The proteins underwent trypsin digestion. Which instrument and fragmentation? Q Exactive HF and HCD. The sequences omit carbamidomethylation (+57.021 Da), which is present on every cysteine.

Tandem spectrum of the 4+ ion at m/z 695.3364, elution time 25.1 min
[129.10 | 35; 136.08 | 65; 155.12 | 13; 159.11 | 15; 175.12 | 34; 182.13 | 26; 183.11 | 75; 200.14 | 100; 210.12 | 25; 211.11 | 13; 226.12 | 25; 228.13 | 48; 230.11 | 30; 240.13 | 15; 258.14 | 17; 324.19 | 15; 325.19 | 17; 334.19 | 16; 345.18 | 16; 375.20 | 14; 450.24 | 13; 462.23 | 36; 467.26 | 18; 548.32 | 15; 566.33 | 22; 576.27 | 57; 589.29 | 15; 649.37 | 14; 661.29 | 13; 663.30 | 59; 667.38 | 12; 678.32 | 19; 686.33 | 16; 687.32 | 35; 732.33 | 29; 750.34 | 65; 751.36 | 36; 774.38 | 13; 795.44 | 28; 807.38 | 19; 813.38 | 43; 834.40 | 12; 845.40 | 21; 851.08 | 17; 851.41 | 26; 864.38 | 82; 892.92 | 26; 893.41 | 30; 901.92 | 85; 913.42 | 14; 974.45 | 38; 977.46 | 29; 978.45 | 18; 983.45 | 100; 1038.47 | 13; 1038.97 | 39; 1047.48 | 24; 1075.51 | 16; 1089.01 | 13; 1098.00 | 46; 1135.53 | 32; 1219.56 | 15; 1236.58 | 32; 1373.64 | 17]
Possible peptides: {"QVIGSVTQYGEDKHTGTLNSSNSAER": "near certain, 99%"}
Mods: none | Molecular formula: C114H184N36O45 | Theoretical neutral mass: 2777.3216 Da | Bonds covered: 17 of 25 | Residues whose order the peaks leave open: Q1-V2, G4-V6, G10-K13, G16-T17, A24-E25
Fragment annotation: 175.12 (y1); 375.20 (y3); 462.23 (y4); 576.27 (y5); 663.30 (y6); 750.34 (y7); 864.38 (y8); 977.46 (y9); 1135.53 (y11); 1236.58 (y12); 1373.64 (y13); 687.32 (y13++); 901.92 (y17++); 983.45 (y18++); 1047.48 (y19++); 1098.00 (y20++); 732.33 (y20+++); 1219.56 (y23++); 813.38 (y23+++); 228.13 (b2); 678.32 (y13-H2O++); 893.41 (y17-NH3++); 974.45 (y18-H2O++); 1038.47 (y19-H2O++); 1038.97 (y19-NH3++); 1089.01 (y20-H2O++); 210.12 (b2-H2O); 211.11 (b2-NH3); 324.19 (b3-NH3); 467.26 (b5-H2O); 566.33 (b6-H2O); 667.38 (b7-H2O); 795.44 (b8-H2O); 892.92 (b17-NH3++); 200.14 (a2); 230.11 (int(TQ)); 240.13 (int(IGS-H2O)); 258.14 (int(IGS)); 345.18 (int(GSVT)); 136.08 (imm Y)